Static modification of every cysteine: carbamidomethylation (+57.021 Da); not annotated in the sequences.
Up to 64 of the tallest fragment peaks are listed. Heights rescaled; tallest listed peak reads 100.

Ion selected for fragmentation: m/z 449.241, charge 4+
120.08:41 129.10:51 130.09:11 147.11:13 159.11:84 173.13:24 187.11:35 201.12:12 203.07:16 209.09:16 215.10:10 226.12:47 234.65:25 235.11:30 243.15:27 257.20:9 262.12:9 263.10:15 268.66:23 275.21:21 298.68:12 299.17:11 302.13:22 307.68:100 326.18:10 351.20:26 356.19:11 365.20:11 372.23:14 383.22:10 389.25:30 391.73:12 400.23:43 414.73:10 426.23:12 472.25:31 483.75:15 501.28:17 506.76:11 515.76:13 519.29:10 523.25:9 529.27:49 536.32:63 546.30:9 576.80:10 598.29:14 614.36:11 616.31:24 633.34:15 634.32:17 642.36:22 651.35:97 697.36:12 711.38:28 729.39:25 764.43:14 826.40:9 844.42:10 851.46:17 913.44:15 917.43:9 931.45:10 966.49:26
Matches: {"RKDEISVDSLDFNKK": "99%"}
Modified residues: none
Chemical formula: C77H128N22O27
Calculated monoisotopic mass: 1792.9319 Da
Backbone bonds with an ion: 12 of 14
Protein: Serine/threonine-protein phosphatase 2A 55 kDa regulatory subunit B delta isoform (PPP2R2D, Q66LE6)
Order not fixed by the main ion series: R1-D3
Annotation:
- y1, 147.11
- y2, 275.21
- y3, 389.25
- y4, 536.32
- y4 2+, 268.66
- y5, 651.35
- y5 2+, 326.18
- y6, 764.43
- y7, 851.46
- y7 2+, 426.23
- y8, 966.49
- y8 2+, 483.75
- y10 2+, 576.80
- y11 2+, 633.34
- b3, 400.23
- b4, 529.27
- b5, 642.36
- b6, 729.39
- b6 2+, 365.20
- b7 2+, 414.73
- b8 2+, 472.25
- b9 2+, 515.76
- y1-H2O, 129.10
- y1-NH3, 130.09
- y2-H2O, 257.20
- y3-NH3, 372.23
- y4-NH3, 519.29
- y5-NH3, 634.32
- b6-H2O, 711.38
- b6-H2O 2+, 356.19
- b9-H2O 2+, 506.76
- a4, 501.28
- a5, 614.36
- internal SV-CO, 159.11
- internal IS-CO, 173.13
- internal SV, 187.11
- internal IS, 201.12
- internal DS, 203.07
- internal VD, 215.10
- internal DF-CO, 235.11
- internal NK, 243.15
- internal FN, 262.12
- internal DF, 263.10
- internal SVD, 302.13
- imm. F, 120.08

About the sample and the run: Source organism: Homo sapiens. Digestion enzyme: trypsin. Fragmented using HCD.